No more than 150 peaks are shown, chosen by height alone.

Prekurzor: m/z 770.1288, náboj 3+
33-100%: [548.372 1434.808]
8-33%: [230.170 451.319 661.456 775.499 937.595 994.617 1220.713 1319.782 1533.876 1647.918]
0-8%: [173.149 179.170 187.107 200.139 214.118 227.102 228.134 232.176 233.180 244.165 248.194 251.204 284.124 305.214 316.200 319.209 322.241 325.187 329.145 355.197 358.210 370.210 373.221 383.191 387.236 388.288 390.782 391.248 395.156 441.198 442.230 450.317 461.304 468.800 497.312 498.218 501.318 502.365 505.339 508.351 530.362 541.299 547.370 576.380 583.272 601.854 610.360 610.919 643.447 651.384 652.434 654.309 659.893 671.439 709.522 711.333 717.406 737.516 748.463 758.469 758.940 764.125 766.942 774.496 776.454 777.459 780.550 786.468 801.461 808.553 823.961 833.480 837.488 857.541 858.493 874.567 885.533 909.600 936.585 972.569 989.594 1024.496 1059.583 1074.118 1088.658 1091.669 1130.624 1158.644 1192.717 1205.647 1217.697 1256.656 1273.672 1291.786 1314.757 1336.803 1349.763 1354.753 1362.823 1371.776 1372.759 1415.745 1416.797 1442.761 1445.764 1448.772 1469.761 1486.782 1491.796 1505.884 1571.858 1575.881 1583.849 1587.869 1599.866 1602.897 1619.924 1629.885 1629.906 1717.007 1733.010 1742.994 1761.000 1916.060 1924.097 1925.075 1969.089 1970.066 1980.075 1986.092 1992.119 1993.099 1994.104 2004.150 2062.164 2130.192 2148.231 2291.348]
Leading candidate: [TMTpro]-K[TMTpro]AEGPEVDVNLPK[TMTpro]
How sure: 99%
Chemical formula: C85[13C]21H177N19[15N]6O30
Mass error: +1.1 ppm
Source protein: AHNAK nucleoprotein (Ahnak, E9Q616)
Assigned peaks:
451.319: y_1
548.372: y_2
661.456: y_3
775.499: y_4
874.567: y_5
989.594: y_6
1088.658: y_7
1217.697: y_8
1314.757: y_9
1371.776: y_10
1571.858: y_12
737.516: b_1
808.553: b_2
937.595: b_3
994.617: b_4
1091.669: b_5
1220.713: b_6
1319.782: b_7
1434.808: b_8
1533.876: b_9
1647.918: b_10
1761.000: b_11
530.362: y_2-H2O
643.447: y_3-H2O
758.469: y_4-NH3
857.541: y_5-NH3
972.569: y_6-NH3
1354.753: y_10-NH3
601.854: b_6-H2O^2+
651.384: b_7-H2O^2+
1416.797: b_8-H2O
1629.906: b_10-H2O
1742.994: b_11-H2O
709.522: a_1
909.600: a_3
1192.717: a_6
1291.786: a_7
1505.884: a_9
1619.924: a_10
1733.010: a_11
764.125: prec-H2O^3+
200.139: int NL-CO
214.118: int VN
227.102: int PE
228.134: int NL
284.124: int EGP
325.187: int NLP
329.145: int DVN
383.191: int GPEV
441.198: int PEVD
442.230: int DVNL
654.309: int PEVDVN
305.214: whole tag

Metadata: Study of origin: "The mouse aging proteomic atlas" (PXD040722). Sample source (organism): Mus musculus. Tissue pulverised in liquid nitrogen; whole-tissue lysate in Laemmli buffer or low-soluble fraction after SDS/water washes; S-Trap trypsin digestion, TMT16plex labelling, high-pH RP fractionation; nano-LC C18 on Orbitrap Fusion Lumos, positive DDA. Conditions of this sample: strain: C57BL/6J; genotype: wild type; mixed in run: ages 6, 15, 24 and 30 months. The protease used was trypsin. Recorded on Orbitrap Fusion Lumos.